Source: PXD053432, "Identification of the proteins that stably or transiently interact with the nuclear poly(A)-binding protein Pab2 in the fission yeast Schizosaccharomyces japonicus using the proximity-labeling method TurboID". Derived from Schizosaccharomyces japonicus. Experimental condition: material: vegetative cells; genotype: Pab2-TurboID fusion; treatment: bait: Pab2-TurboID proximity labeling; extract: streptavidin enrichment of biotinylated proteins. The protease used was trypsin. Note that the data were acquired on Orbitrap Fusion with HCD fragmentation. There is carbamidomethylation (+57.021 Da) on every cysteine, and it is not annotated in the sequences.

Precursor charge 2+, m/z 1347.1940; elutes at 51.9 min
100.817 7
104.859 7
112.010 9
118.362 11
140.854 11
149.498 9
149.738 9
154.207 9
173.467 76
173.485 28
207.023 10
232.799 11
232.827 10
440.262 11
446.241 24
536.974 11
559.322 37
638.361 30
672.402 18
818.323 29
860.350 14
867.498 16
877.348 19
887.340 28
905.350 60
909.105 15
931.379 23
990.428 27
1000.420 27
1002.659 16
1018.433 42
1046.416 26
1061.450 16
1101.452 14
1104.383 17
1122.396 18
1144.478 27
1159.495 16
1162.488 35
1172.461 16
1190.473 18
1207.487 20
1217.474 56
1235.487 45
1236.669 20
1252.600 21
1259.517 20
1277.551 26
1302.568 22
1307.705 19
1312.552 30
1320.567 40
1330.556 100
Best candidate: NLFALLGEDTPSEAPAAETKPTPAPR [low, 60%] or something else [low, 40%]
Measured neutral mass: 2692.373 Da
Peaks accounted for: 440.262 y4 | 446.241 b4 | 559.322 b5 | 638.361 y6 | 672.402 b6 | 867.498 y8